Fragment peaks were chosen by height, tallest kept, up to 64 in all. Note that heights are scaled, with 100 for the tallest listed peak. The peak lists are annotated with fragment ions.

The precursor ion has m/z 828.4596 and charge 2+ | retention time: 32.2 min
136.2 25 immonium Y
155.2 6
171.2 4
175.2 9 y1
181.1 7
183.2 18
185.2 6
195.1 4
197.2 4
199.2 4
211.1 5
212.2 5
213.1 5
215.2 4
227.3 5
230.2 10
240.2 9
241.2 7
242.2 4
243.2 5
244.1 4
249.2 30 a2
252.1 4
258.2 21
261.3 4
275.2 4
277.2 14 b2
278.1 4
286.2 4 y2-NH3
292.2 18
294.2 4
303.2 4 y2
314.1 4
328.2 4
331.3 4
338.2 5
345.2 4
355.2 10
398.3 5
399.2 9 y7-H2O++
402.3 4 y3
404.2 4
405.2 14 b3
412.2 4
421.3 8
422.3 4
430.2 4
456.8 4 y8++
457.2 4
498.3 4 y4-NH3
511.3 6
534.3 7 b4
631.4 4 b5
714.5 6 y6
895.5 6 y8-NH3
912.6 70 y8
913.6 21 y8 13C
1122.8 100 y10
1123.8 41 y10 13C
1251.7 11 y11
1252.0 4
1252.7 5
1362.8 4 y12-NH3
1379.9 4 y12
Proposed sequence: IYQEPIPTAQLVQR
Probability: 99%
Modified residues: none
Calculated monoisotopic mass: 1654.9043 Da
Precursor mass error: +0.2 ppm
Share of listed intensity explained: 61%
Organism: Apis mellifera
Observed mass: 1654.905 Da
Order not shown by the fragments: I1-Y2, P7-T8, A9-L11

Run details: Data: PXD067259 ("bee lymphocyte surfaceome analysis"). Sample species: Apis mellifera. Hemolymph hemocytes pelleted, washed with EDTA-DPBS or EDTA-ABC, cell-surface shaving with trypsin 1 h at 37°C, supernatant further digested 16 h, Omix tip cleanup; nano LC (uPAC column) on Orbitrap Exploris 240, 60 min DDA shotgun. Experimental condition: material: hemocytes; extract: cell-surface tryptic shaving peptides. The proteins underwent trypsin digestion. Instrument: Orbitrap Exploris 240, HCD. Fragments were measured at unit resolution, so match them within 0.5 m/z.